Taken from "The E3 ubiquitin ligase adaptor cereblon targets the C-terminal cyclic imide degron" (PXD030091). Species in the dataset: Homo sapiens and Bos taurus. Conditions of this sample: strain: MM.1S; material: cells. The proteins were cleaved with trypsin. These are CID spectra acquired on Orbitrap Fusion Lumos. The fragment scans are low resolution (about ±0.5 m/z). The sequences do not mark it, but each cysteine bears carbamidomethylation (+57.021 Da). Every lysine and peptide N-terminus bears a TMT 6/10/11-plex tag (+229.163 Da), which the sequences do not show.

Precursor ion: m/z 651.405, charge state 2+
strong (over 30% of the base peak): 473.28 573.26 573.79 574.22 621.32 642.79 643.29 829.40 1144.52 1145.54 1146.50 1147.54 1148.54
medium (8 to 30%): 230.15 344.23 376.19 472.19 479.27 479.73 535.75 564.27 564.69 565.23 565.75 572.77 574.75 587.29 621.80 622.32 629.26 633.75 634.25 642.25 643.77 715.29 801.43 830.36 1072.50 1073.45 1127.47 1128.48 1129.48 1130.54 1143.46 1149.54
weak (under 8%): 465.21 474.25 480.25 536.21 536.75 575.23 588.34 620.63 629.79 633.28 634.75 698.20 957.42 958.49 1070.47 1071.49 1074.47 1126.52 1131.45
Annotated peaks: y5 = 473.28 | b3 +KQN = 829.40 | b5 +GA = 957.42 | b5++ = 479.27 | b6 +I = 1070.47 | b6++ = 535.75 | b7 +G = 1127.47 | b7++ = 564.27 | a3 = 801.43 | b1 or y6 = 587.29 | y7 or b2 = 715.29 | prec-H2O++ = 642.25 | prec-NH3++ = 643.29 | y5 M+1 = 474.25 | b3 M+1 = 830.36 | b7 M+1 = 1128.48
Candidate: KQNGAIGR 98%
Modified residues: only the fixed ones | Molecular formula: C50[13C]8H102N16[15N]2O15 | Bond coverage: 4 of 7 | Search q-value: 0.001 | Order not shown by the fragments: K1-N3, G4-A5